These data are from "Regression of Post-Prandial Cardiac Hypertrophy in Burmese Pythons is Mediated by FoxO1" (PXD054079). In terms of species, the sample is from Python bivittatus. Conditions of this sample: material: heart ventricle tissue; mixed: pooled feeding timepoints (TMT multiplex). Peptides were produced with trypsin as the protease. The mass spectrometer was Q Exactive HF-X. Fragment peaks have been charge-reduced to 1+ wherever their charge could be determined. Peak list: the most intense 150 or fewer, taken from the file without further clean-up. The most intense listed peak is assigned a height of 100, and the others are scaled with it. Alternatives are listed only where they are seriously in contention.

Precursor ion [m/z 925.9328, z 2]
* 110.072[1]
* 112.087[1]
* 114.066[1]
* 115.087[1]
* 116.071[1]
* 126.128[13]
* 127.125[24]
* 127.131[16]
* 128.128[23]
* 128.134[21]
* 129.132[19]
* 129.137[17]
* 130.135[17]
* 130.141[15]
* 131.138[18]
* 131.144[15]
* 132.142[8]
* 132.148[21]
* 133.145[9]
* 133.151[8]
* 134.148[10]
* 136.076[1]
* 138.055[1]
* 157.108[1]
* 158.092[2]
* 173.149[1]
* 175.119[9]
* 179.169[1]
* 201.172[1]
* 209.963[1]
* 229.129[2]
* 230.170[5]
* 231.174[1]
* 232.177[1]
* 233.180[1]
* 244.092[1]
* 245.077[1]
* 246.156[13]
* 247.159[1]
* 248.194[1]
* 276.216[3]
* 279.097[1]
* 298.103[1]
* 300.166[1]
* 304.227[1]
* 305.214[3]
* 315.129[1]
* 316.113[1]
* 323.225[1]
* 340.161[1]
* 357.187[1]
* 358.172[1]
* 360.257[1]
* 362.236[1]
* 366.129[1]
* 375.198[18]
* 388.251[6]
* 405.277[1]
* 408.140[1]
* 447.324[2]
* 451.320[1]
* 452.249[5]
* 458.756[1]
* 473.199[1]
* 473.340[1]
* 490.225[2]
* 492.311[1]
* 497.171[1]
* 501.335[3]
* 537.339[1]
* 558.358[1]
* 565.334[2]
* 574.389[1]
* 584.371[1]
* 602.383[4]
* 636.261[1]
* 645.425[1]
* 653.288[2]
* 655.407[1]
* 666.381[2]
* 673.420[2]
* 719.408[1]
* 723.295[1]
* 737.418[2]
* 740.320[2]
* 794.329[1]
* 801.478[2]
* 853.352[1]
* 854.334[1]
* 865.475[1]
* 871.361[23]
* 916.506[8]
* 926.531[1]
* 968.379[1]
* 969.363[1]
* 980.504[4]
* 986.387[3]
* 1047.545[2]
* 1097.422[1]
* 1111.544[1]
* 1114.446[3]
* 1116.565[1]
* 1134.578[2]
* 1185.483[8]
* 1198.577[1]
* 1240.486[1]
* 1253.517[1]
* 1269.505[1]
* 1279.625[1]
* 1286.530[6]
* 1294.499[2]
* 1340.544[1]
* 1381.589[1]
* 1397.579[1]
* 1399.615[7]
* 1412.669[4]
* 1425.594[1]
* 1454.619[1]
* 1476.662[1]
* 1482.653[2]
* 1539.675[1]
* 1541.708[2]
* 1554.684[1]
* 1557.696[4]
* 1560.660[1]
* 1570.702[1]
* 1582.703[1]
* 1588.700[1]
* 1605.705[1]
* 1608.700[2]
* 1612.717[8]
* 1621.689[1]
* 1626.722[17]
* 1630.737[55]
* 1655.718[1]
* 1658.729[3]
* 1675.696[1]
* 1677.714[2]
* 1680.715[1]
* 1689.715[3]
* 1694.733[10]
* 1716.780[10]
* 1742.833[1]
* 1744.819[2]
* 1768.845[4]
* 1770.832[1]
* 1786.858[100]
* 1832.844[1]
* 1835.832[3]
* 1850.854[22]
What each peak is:
112.09: Imm-R-17
126.13: reporter
127.13: reporter
127.13: reporter
128.13: reporter
128.13: reporter
129.13: reporter
129.14: reporter
130.14: reporter
130.14: reporter
131.14: reporter
131.14: reporter
132.14: reporter
132.15: reporter
133.15: reporter
133.15: reporter
134.15: reporter
136.08: Imm-Y
157.11: y1-18
158.09: y1-17
175.12: y1
229.13: y2-17
246.16: y2
247.16: y2 M+1
298.10: int. DEA-18
305.21: whole tag
315.13: int. AQD
316.11: int. DEA
357.19: y3-18
358.17: y3-17
366.13: int. SYD
375.20: y3
408.14: int. YDE
452.25: b1
473.20: y4-17
490.23: y4
497.17: int. DMSY
501.34: b2-64
537.34: a2
565.33: b2
602.38: b3-64
636.26: y5-17
653.29: y5
666.38: b3
673.42: b4-64
719.41: b4-18
723.30: y6-17
737.42: b4
740.32: y6
801.48: b5-64
853.35: y7-18
854.33: y7-17
865.48: b5
871.36: y7
916.51: b6-64
968.38: y8-18
969.36: y8-17
980.50: b6
986.39: y8
1047.55: b7-64
1097.42: y9-17
1111.54: b7
1114.45: y9
1134.58: b8-64
1185.48: y10
1198.58: b8
1269.51: y11-17
1286.53: y11
1399.62: y12
1412.67: b10-64
1476.66: b10
1541.71: b11-64
1605.71: b11
1658.73: b12-18
1850.85: prec
Call: (tmtpro)-M(ox)LTAQDMSYDEAR (confidence 0.99)
Formula: C70[13C]7H124N18[15N]2O28S2
Share of listed intensity explained: 61%
Bonds covered: 12 of 12
Protein: Spectrin beta chain (LOC103066834, A0A9F2N7W4)
Residues: 1295-1307
Order not shown by the fragments: none